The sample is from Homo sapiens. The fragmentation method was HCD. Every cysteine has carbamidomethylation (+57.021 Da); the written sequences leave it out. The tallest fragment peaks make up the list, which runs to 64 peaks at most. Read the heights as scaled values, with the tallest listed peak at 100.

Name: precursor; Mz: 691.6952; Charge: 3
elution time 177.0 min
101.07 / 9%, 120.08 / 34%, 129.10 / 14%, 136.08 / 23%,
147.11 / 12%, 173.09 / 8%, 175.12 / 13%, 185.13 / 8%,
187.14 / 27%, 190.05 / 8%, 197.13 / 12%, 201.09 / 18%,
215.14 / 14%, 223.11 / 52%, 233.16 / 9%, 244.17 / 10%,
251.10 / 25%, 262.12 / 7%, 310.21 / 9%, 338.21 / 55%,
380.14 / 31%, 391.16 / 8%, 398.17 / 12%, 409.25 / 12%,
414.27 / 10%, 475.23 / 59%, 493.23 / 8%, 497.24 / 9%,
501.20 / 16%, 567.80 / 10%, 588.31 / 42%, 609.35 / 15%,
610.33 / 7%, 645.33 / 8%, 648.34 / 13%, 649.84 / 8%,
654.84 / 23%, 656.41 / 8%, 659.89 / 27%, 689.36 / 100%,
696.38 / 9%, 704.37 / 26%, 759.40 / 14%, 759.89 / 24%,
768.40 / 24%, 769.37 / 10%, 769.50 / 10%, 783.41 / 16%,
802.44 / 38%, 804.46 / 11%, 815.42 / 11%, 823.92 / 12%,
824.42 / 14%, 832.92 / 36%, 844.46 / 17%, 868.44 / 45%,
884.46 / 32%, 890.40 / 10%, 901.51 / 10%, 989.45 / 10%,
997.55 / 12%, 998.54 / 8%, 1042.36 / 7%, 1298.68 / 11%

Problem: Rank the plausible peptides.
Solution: {"[-17.0265]-QLLAEQVSSHITSSPLHSR": "99%"}

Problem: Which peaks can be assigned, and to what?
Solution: 689.36: b13²⁺; 338.21: b3; 868.44: y16²⁺; 832.92: y15²⁺; 884.46: y8; 187.14: int. IT-CO; 704.37: y13²⁺; 759.89: y14-NH3²⁺; 768.40: y14²⁺; 654.84: y12²⁺; 201.09: int. AE; 783.41: y7; 609.35: y5; 215.14: int. IT; 824.42: y15-NH3²⁺; 759.40: y14-H2O²⁺; 648.34: b6-H2O; 175.12: y1; 409.25: b4; 997.55: y9; 823.92: y15-H2O²⁺; 197.13: a2; 567.80: y10²⁺; 696.38: y6; 101.07: immonium Q; 310.21: a3; 185.13: int. LA; 173.09: int. AE-CO

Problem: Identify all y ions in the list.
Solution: y1, y5, y6, y7, y8, y9, y10, y12, y13, y14, y15 and y16.

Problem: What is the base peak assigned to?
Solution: The ion b13²⁺ gives the peak at m/z 689.36; it corresponds to the first 13 residues (QLLAEQVSSHITS), charge 2+.

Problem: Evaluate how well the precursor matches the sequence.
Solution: Theoretical m/z 691.6956; mass error -0.6 ppm.